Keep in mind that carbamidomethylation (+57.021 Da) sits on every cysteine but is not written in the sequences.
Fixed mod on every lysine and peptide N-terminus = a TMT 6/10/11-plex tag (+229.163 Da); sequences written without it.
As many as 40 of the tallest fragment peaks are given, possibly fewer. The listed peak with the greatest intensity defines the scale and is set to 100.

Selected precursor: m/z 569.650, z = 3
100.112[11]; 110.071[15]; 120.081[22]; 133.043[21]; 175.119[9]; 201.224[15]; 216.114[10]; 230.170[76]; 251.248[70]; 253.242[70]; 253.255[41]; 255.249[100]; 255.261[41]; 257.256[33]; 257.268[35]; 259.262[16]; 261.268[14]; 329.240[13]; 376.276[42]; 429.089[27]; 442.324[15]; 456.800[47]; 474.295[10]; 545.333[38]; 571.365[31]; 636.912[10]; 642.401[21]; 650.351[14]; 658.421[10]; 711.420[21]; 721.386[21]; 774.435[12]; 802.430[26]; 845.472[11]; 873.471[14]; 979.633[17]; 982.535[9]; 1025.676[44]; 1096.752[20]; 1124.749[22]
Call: VLEACAIACNK, 99%
Modifications: only the fixed ones; Formula: C67[13C]8H129N17[15N]2O21S2; Protein match: Serine hydroxymethyltransferase (A0A3Q2EBC7)
Ions assigned: imm C(cam) at 133.043; intact tag at 230.170; b1 at 329.240; y1 at 376.276; b2 at 442.324; b3 at 571.365; b4 at 642.401; y3 at 650.351; y4 at 721.386; a5 at 774.435; b5 at 802.430; a6 at 845.472; b6 at 873.471

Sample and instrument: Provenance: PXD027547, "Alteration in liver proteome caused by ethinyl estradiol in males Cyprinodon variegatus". This one is from Cyprinodon variegatus. Recorded for this sample: run type: fraction series; material: liver; sex: male; TMT mix: 5 ethinyl estradiol 100 ng/L pools and 5 solvent control (DMSO) pools; time: 7 days exposure. Peptides were produced with trypsin as the protease. Instrument used: LTQ Orbitrap Elite.